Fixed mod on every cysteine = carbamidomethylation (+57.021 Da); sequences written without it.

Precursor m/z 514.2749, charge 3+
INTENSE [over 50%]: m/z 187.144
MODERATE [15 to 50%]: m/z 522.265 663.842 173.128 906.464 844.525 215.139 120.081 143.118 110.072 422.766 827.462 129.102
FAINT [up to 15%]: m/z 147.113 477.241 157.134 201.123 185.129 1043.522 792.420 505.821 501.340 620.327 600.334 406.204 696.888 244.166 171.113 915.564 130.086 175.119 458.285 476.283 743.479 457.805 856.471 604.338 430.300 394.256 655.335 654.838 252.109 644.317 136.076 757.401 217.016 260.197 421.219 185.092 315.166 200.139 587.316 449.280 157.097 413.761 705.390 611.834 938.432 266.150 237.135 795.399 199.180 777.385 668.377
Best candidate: TLSPVHNSTQSLTR
Confidence: confident
Mass error: +1.5 ppm; Backbone bonds with an ion: 9 of 13; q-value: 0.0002; Protein: Exocyst complex protein EXO70 (A0A0F7SSU2); Species: Phaffia rhodozyma; Measured neutral mass: 1539.803 Da
Ion assignments:
| m/z | ion |
|---|---|
| 187.144 | a2+ |
| 522.265 | y9++ |
| 663.842 | y12++ |
| 173.128 | internal LS-CO |
| 906.464 | y8+ |
| 215.139 | b2+ |
| 110.072 | Imm-H |
| 201.123 | internal LS |
| 1043.522 | y9+ |
| 792.420 | y7+ |
| 620.327 | y11++ |
| 175.119 | y1+ |
| 476.283 | y4+ |
| 604.338 | y5+ |
| 655.335 | y12-NH3++ |
| 654.838 | y12-H2O++ |
| 252.109 | internal HN |
| 421.219 | internal SPVH |
| 185.092 | internal SP |
| 587.316 | y5-NH3+ |
| 157.097 | internal SP-CO |
| 705.390 | y6+ |
| 237.135 | internal VH |

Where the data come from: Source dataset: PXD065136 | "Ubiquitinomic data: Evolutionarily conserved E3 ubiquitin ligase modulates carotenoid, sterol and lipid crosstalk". The sample was obtained from Phaffia rhodozyma. The sample: strain: CBS 6938; genotype: wild type; material: cells; time: 12 h culture; extract: K-ε-GG ubiquitin remnant peptide enrichment. Digested with trypsin. Instrument and fragmentation method: Q Exactive HF-X, HCD.